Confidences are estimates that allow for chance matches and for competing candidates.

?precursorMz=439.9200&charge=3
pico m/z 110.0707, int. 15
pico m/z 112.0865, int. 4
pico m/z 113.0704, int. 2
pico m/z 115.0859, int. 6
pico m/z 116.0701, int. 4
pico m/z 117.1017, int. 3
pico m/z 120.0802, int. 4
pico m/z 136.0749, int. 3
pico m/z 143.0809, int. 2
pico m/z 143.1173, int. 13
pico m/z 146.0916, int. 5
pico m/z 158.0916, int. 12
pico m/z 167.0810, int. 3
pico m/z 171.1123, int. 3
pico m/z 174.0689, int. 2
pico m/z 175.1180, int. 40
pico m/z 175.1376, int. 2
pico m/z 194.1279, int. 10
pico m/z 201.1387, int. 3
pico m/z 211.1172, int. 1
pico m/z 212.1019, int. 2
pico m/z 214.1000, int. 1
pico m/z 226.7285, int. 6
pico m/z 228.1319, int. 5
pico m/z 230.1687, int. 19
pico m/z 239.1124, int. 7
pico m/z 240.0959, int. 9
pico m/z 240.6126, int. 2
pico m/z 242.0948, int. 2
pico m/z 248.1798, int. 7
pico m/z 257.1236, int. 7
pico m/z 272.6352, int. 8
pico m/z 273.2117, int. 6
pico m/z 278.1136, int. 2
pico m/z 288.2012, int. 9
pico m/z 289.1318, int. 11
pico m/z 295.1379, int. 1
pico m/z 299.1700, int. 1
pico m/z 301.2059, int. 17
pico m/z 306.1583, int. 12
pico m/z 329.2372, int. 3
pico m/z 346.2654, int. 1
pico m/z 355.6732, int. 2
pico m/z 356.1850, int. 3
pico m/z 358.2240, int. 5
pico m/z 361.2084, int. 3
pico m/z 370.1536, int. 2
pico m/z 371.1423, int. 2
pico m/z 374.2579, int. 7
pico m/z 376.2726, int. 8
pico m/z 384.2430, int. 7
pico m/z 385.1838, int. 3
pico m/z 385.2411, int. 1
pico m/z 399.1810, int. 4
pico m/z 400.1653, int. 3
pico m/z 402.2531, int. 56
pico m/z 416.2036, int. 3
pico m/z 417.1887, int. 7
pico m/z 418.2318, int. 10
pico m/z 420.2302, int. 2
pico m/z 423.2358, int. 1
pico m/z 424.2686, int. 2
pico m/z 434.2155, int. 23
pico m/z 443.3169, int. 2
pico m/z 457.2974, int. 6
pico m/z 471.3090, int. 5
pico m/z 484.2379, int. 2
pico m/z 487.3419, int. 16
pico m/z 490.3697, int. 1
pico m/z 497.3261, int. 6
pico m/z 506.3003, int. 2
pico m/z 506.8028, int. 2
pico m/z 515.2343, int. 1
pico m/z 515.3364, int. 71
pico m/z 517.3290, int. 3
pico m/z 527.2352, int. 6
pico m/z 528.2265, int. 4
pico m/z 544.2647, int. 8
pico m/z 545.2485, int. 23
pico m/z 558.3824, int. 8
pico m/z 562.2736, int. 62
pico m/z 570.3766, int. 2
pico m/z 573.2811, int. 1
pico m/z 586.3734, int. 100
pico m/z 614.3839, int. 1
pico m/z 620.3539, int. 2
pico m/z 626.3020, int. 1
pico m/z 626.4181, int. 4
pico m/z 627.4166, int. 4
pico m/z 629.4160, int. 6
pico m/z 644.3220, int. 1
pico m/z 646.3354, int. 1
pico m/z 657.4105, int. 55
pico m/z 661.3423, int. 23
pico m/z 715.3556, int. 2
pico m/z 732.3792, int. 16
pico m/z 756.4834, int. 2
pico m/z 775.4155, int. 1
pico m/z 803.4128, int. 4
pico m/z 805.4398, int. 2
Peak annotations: 175.1180 = y1 +R; 306.1583 = y2 +M; 434.2155 = y3 +Q; 562.2736 = y4 +Q; 661.3423 = y5 +V; 732.3792 = y6 +A; 803.4128 = y7 +A; 301.2059 = b1 +(tmt)-A; 402.2531 = b2 +T; 515.3364 = b3 +L; 586.3734 = b4 +A; 657.4105 = b5 +A; 756.4834 = b6 +V; 158.0916 = y1-NH3; 289.1318 = y2-NH3; 416.2036 = y3-H2O; 417.1887 = y3-NH3; 544.2647 = y4-H2O; 545.2485 = y4-NH3; 644.3220 = y5-NH3; 715.3556 = y6-NH3; 384.2430 = b2-H2O; 497.3261 = b3-H2O; 273.2117 = a1; 374.2579 = a2; 487.3419 = a3; 558.3824 = a4; 629.4160 = a5; 115.0859 = int(AA-CO); 143.0809 = int(AA); 143.1173 = int(AV-CO); 171.1123 = int(AV); 228.1319 = int(VQ); 257.1236 = int(QQ); 299.1700 = int(AVQ); 356.1850 = int(VQQ); 112.0865 = imm R-NH3; 230.1687 = cleaved tag; 385.2411 = b2-H2O isotope
Ranking: {"(tmt)-ATLAAVQQMR": 0.99}
Modifications: a TMT 6/10/11-plex tag on the N-terminus; Elemental formula: C53[13C]4H101N16[15N]O16S; Calculated mass: 1316.7437 Da; Precursor error: -4.2 ppm; Explained intensity: 75%; Neutral mass: 1316.738 Da; Residues whose order the peaks leave open: none

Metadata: Source organism: Arabidopsis thaliana. The study compares the proteome response to endoplasmic reticulum stress, induced by tunicamycin, in seedlings of two Arabidopsis ecotypes (Col and Ler) differing in stress sensitivity, with a bzip28 bzip60 double mutant in the Col background as a further control. Untreated and treated seedlings were analysed in three biological replicates using TMT isobaric labelling, so each run holds a mix of conditions. Conditions of this sample: material: whole seedlings. The protease here was trypsin. The measurements used Q Exactive as the mass spectrometer and HCD for fragmentation.